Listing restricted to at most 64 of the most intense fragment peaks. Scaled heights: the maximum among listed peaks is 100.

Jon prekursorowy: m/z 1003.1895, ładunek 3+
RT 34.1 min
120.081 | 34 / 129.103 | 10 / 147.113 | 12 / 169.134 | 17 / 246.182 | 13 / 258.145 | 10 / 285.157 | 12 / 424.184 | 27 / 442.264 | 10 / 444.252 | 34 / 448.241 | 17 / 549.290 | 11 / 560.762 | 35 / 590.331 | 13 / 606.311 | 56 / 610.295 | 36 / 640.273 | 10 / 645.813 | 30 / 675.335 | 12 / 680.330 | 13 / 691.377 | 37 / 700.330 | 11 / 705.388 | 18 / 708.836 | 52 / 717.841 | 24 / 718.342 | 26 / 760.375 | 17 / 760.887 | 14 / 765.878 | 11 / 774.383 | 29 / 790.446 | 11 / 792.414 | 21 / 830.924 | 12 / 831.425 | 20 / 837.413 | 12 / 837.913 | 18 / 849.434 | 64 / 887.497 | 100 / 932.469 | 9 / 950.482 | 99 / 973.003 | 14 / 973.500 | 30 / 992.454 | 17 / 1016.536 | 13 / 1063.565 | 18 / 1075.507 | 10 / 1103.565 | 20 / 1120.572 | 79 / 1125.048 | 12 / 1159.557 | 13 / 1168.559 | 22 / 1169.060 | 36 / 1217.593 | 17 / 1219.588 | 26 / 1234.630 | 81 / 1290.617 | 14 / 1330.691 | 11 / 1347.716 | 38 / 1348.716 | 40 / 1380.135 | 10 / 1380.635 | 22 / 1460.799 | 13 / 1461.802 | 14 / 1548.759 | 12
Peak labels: {"y1": 147.113, "y2": 246.182, "y4": 448.241, "y5": 549.290, "y6": 606.311, "y8": 792.414, "y9": 849.434, "y10": 950.482, "y11": 1063.565, "y13": 1234.630, "y14": 1347.716, "y15": 1460.799, "b7": 675.335, "b10": 992.454, "b11²⁺": 560.762, "b12": 1219.588, "b12²⁺": 610.295, "b13": 1290.617, "b13²⁺": 645.813, "b15²⁺": 717.841, "b16²⁺": 774.383, "b17²⁺": 830.924, "b20²⁺": 973.003, "y1-H2O": 129.103, "y9-H2O": 831.425, "y10-H2O": 932.469, "y12-NH3": 1103.565, "y14-NH3": 1330.691, "b14-H2O²⁺": 680.330, "b15-H2O²⁺": 708.836, "internal KE": 258.145, "internal ING": 285.157, "b15²⁺+i": 718.342, "b20²⁺+i": 973.500, "y14+i": 1348.716, "y15+i": 1461.802}
Candidates:
  ASTTGKESTEQVASGLLINGITGSVGTSDVK (confidence 60%)
  ASTTGKESTEQVASGILINGITGSVGTSDVK (confidence 25%)
  ASTTGKESTEQVASGLLLNGITGSVGTSDVK (confidence 15%)
These differ only by I and L, which have the same mass.
Precursor neutral mass: 3006.547 Da

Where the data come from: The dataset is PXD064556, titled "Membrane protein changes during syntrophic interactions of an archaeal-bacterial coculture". Organisms in this study: Nitratidesulfovibrio vulgaris str. Hildenborough and Methanococcus maripaludis S2. Conditions of this sample: treatment: monoculture; material: whole cells; medium: CCMA medium, anaerobic, 37 °C; time: stationary phase. For digestion, trypsin was used. Data were collected with HCD fragmentation on Orbitrap Exploris 480.